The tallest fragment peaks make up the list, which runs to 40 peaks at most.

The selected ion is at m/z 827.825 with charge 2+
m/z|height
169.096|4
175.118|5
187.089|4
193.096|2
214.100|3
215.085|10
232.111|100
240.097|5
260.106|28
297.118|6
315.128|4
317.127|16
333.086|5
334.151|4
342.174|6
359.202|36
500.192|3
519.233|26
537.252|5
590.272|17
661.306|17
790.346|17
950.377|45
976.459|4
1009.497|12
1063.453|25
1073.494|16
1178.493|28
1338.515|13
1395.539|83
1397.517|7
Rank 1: C[Carbamidomethyl]VGC[Carbamidomethyl]DLC[Carbamidomethyl]EAAC[Carbamidomethyl]PSR, 99%
PTMs: carbamidomethylation on C1, carbamidomethylation on C4, carbamidomethylation on C7 and carbamidomethylation on C11; Formula: C62H103N21O24S4; Intensity explained: 84%; Cleavages seen: 11 of 13; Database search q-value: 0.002; Measured neutral mass: 1653.635 Da; Residues the ladder does not order: C1-V2, P12-S13
Peak annotations: [(175.118, "y1"), (232.111, "a2"), (260.106, "b2"), (317.127, "b3"), (333.086, "int GC[Carbamidomethyl]D"), (342.174, "y3-NH3"), (359.202, "y3"), (519.233, "y4"), (590.272, "y5"), (661.306, "y6"), (790.346, "y7"), (950.377, "y8"), (1063.453, "y9"), (1178.493, "y10"), (1338.515, "y11"), (1395.539, "y12")]

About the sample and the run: Sample source (organism): Nitrospira marina Nb-295. Experimental condition: strain: Nb-295; material: cells. Protease for the digest: trypsin. The instrument in this experiment was Q Exactive.